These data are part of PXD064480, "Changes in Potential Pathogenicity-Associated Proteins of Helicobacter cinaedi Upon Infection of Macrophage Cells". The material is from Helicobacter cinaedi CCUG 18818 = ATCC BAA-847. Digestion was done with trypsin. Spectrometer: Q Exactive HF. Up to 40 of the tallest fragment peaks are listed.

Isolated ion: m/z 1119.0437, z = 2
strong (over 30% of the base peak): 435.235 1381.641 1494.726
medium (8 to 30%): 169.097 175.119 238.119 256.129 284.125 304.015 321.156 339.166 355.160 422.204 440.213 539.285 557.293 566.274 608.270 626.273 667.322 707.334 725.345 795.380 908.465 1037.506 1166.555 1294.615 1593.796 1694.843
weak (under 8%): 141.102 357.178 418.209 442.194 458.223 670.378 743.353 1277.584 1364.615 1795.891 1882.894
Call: DAPASTTVISQEELQTMPYR
Certainty: very strong, 99%
Other possibilities: none found
Mass error: +2.1 ppm | Intensity explained: 85% | Order taken from the database: D1-P3, P18-Y19
Annotation:
- 141.102: internal-AP-CO
- 169.097: internal-AP
- 175.119: y1
- 256.129: a3
- 284.125: b3
- 321.156: y2-NH3
- 355.160: b4
- 357.178: internal-PAST
- 418.209: y3-NH3
- 435.235: y3
- 442.194: b5
- 458.223: internal-ISQE
- 557.293: internal-PASTTV
- 566.274: y4
- 626.273: b7-H2O
- 667.322: y5
- 725.345: b8-H2O
- 743.353: b8
- 795.380: y6
- 908.465: y7
- 1037.506: y8
- 1166.555: y9
- 1277.584: y10-NH3
- 1294.615: y10
- 1364.615: y11-NH3
- 1381.641: y11
- 1494.726: y12
- 1593.796: y13
- 1694.843: y14
- 1795.891: y15